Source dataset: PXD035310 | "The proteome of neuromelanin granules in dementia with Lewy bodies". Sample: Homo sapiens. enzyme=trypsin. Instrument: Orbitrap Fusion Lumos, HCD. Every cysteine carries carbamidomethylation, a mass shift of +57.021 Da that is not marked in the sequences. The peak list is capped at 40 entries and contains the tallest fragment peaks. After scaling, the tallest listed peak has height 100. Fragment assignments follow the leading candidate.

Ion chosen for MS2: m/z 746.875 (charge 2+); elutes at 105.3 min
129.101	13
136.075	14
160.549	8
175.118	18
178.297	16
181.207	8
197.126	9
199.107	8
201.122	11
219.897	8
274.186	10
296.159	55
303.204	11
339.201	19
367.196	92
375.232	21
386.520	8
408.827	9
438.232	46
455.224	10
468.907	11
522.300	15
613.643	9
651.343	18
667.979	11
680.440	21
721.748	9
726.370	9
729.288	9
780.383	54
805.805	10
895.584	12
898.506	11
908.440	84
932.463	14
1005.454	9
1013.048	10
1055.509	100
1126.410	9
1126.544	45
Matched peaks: {"y1": 175.118, "y2": 274.186, "y3": 375.232, "y4": 522.300, "y5": 651.343, "y6": 780.383, "y7": 908.440, "y8": 1055.509, "y9": 1126.544, "b3": 296.159, "b4": 367.196, "b5": 438.232, "a2": 197.126, "a4": 339.201, "int(TV)": 201.122}
Candidate: [Gln->pyro-Glu]-QLAAAFQEEFTVR [almost certain, 99%]
Elemental formula: C68H101N17O21; Cleavages seen: 10 of 12; Protein match: RNA-binding protein FXR2 (FXR2, P51116); Protein positions: 224-236; Taxon: Homo sapiens; Residues whose order the peaks leave open: Q1-A3